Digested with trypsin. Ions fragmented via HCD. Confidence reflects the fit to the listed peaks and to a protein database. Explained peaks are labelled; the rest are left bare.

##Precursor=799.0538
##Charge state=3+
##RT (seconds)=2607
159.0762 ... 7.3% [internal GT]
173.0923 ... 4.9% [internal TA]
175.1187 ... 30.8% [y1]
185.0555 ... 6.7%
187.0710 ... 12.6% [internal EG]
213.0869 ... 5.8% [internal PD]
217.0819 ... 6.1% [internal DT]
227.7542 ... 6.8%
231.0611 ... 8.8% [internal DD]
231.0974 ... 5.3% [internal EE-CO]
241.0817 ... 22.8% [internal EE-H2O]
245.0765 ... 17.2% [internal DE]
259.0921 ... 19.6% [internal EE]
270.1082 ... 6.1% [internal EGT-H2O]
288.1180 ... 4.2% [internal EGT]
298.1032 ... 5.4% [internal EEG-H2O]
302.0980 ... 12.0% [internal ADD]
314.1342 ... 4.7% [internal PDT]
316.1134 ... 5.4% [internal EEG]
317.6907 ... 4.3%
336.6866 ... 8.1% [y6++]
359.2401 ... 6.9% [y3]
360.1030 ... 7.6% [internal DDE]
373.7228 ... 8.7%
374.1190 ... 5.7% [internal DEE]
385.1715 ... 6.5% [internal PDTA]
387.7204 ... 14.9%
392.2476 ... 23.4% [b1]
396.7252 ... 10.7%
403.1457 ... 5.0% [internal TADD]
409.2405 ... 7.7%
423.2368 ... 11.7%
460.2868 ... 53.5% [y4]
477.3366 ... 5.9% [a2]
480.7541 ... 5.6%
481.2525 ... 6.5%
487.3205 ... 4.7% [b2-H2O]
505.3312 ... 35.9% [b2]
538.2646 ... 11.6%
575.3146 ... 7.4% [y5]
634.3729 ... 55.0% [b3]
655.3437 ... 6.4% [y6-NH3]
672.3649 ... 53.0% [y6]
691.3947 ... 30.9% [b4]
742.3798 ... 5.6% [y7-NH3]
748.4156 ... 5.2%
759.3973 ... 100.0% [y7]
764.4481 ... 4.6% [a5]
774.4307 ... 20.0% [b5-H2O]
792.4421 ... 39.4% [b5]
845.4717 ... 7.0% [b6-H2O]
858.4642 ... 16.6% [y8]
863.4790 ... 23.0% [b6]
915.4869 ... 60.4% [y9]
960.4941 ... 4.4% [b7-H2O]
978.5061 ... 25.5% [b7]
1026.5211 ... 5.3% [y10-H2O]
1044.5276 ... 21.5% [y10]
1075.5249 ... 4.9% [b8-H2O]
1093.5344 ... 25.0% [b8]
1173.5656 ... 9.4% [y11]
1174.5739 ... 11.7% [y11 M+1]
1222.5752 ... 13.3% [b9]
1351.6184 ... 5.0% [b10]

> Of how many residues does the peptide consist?
Number of residues: 20.

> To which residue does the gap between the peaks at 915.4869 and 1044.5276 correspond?
The gap is 129.0407, which matches glutamate (E), residue mass 129.0426.

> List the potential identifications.
  (+304.21)-SIEGTADDEEEGVSPDTAIR (99%)

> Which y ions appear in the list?
y1, y3, y4, y5, y6, y7, y8, y9, y10 and y11.

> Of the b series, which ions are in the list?
b1, b2, b3, b4, b5, b6, b7, b8, b9 and b10.

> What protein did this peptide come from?
Sister chromatid cohesion protein PDS5 homolog A (PDS5A, Q29RF7), residues 638 to 657.

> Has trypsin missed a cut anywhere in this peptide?
The peptide contains none.